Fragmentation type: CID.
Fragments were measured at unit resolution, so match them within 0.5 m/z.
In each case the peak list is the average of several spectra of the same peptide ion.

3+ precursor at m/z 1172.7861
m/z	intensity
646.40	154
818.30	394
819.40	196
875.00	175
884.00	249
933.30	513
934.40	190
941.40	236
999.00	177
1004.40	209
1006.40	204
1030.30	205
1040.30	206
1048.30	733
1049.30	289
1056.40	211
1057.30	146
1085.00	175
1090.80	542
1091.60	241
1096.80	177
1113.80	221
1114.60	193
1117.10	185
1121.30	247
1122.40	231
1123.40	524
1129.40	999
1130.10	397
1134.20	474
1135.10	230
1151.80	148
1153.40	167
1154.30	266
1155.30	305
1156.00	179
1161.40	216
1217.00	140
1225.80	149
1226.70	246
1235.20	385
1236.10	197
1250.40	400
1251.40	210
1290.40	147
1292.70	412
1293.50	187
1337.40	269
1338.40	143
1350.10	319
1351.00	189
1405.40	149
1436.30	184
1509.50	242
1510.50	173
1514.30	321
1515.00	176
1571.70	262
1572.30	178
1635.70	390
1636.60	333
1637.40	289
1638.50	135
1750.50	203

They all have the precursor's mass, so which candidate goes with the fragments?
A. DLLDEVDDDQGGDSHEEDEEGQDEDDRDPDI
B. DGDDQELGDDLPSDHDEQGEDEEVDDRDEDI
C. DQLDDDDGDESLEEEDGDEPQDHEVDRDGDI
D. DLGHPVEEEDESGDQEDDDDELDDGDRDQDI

D. Matched b and y ions by option: 7 for A, 1 for B, 4 for C and 29 for D.

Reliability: 99%
Peaks accounted for:
| m/z | ion |
|---|---|
| 818.30 | y(7) |
| 884.00 | b(16)^2 |
| 933.30 | y(8) |
| 934.40 | y(8) 13C |
| 941.40 | b(17)^2 |
| 999.00 | b(18)^2 |
| 1004.40 | y(17)^2 |
| 1006.40 | b(9) |
| 1030.30 | y(9)-H2O |
| 1048.30 | y(9) |
| 1049.30 | y(9) 13C |
| 1056.40 | b(19)^2 |
| 1090.80 | y(19)^2 or b(29)^3 |
| 1096.80 | y(29)^3 |
| 1113.80 | b(20)^2 |
| 1121.30 | b(10) |
| 1129.40 | b(30)^3 |
| 1134.20 | y(20)^2 |
| 1161.40 | y(10) |
| 1235.20 | b(22)^2 |
| 1250.40 | b(11) |
| 1251.40 | b(11) 13C |
| 1290.40 | y(11) |
| 1292.70 | b(23)^2 |
| 1337.40 | b(12) |
| 1338.40 | b(12) 13C |
| 1350.10 | b(24)^2 |
| 1405.40 | y(12) |
| 1509.50 | b(14) |
| 1510.50 | b(14) 13C |
| 1514.30 | b(27)^2 |
| 1571.70 | b(28)^2 |
| 1635.70 | b(29)^2 |
| 1750.50 | y(15) |